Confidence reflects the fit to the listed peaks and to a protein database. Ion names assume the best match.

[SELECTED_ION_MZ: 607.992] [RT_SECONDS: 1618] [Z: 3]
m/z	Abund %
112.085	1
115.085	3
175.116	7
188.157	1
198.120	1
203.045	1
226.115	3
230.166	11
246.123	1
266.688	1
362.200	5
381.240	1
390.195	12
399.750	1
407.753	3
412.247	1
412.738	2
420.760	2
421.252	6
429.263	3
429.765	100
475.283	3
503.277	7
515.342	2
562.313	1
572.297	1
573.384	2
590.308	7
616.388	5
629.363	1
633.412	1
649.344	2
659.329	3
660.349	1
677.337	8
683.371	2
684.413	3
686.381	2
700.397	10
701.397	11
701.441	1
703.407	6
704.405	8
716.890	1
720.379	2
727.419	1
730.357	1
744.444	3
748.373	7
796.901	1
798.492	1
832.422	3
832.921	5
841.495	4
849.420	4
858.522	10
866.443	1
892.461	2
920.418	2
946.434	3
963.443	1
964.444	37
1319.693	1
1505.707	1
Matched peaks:
112.085  imm R-NH3
175.116  y1
198.120  int. PQ-CO
226.115  int. PQ
230.166  cleaved tag
266.688  y2(2+)
362.200  a1
381.240  y4(2+)
390.195  b1
420.760  y5-H2O(2+)
421.252  y5-NH3(2+)
429.765  y5(2+)
475.283  a2
503.277  b2
515.342  y2-NH3
562.313  a3
572.297  b3-H2O
590.308  b3
616.388  y3-NH3
633.412  y3
649.344  a4
659.329  b4-H2O
660.349  y10(2+)
677.337  b4
684.413  int. PQTK(tmt)
716.890  y11(2+)
720.379  a5
730.357  b5-H2O
744.444  y4-NH3
748.373  b5
841.495  y5-NH3
849.420  b6
858.522  y5
946.434  b7-H2O
964.444  b7
1319.693  y10
Possible identities:
  (tmt)-C(cam)LSSATDPQTK(tmt)R	secure, 99%
Chemical formula: C70[13C]8H134N20[15N]2O25S; Share of listed intensity explained: 77%; Bonds covered: 11 of 11; Protein: Protein transport protein Sec31A (Sec31a, Q3UPL0); Position in protein: 1140-1151; Residues the ladder does not order: none

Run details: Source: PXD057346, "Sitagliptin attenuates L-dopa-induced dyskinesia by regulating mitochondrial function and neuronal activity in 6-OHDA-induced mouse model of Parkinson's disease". Material from Mus musculus was analysed. Sample details: run type: fraction series; material: striatum; mixed conditions: vehicle + L-dopa and sitagliptin + L-dopa; fraction: fraction 01. The sample was digested using trypsin. For these measurements the instrument was Orbitrap Exploris 240 and fragmentation was done by HCD.